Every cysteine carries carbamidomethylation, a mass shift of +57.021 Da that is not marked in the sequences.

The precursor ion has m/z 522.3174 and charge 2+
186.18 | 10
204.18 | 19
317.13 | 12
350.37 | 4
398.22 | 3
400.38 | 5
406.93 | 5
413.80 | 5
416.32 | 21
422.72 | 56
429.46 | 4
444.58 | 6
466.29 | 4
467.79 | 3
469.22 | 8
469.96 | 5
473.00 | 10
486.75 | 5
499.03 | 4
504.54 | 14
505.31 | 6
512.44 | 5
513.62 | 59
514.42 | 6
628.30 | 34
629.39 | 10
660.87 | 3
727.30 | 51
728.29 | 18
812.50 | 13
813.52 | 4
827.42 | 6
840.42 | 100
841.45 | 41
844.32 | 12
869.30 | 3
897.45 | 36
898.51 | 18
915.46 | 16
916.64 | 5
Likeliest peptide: VGSRVEVIGK
Confidence: 0.99
Also possible: none
Mods: none
Chemical formula: C45H82N14O14
Bonds covered: 5 of 9
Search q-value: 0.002
Taxon: Homo sapiens
Precursor neutral mass: 1042.620 Da
Annotation:
ion	m/z
y2-18	186.18
y2	204.18
y3	317.13
y4-18	398.22
y4	416.32
y9^2	473.00
p-18^2	513.62
b6	628.30
b6 iso1	629.39
b7	727.30
b7 iso1	728.29
a8	812.50
b8	840.42
b8 iso1	841.45
b9	897.45
b9 iso1	898.51

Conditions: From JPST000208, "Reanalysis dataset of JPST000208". Species: Homo sapiens. Sample conditions: material: cultured cells; health: colorectal cancer; mixed cell lines: SW480 (non-metastatic) and SW620 (metastatic). The digestion used trypsin. Measurements were performed with LTQ Orbitrap Velos as the instrument. Fragment m/z values are accurate only to about 0.5.